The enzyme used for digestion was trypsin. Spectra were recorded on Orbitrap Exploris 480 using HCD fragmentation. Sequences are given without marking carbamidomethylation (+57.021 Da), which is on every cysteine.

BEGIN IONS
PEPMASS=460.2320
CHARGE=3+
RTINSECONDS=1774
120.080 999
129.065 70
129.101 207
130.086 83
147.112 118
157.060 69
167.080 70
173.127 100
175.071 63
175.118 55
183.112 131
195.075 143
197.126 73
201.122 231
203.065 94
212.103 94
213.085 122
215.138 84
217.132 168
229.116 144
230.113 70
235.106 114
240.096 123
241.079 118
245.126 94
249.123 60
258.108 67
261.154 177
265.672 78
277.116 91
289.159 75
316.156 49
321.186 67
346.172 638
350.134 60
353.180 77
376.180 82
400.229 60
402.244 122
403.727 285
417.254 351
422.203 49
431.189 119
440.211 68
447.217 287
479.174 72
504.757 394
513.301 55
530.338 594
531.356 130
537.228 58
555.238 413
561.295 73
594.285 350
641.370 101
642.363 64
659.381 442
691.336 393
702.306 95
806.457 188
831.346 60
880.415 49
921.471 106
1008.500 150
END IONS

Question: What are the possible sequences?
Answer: QEISDFEINRK - near certain

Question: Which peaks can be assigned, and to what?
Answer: 147.112 [y1+] | 417.254 [y3+] | 530.338 [y4+] | 265.672 [y4++] | 659.381 [y5+] | 403.727 [y6++] | 921.471 [y7+] | 1008.500 [y8+] | 504.757 [y8++] | 561.295 [y9++] | 258.108 [b2+] | 129.101 [y1-H2O+] | 130.086 [y1-NH3+] | 400.229 [y3-NH3+] | 641.370 [y5-H2O+] | 321.186 [y5-H2O++] | 240.096 [b2-H2O+] | 241.079 [b2-NH3+] | 353.180 [b3-H2O+] | 440.211 [b4-H2O+] | 555.238 [b5-H2O+] | 702.306 [b6-H2O+] | 831.346 [b7-H2O+] | 230.113 [a2+] | 173.127 [internal-IS-CO] | 175.071 [internal-SD-CO] | 183.112 [internal-IS-H2O] | 201.122 [internal-IS] | 203.065 [internal-SD] | 249.123 [internal-FE-CO] | 277.116 [internal-FE] | 350.134 [internal-SDF] | 479.174 [internal-SDFE] | 120.080 [imm(F)]
Further peaks fit a co-eluting peptide: LDPFADGGK (2+), giving 229.116 [b2+] | 261.154 [y3+] | 376.180 [y4+] | 447.217 [y5+] | 594.285 [y6+] | 691.336 [y7+]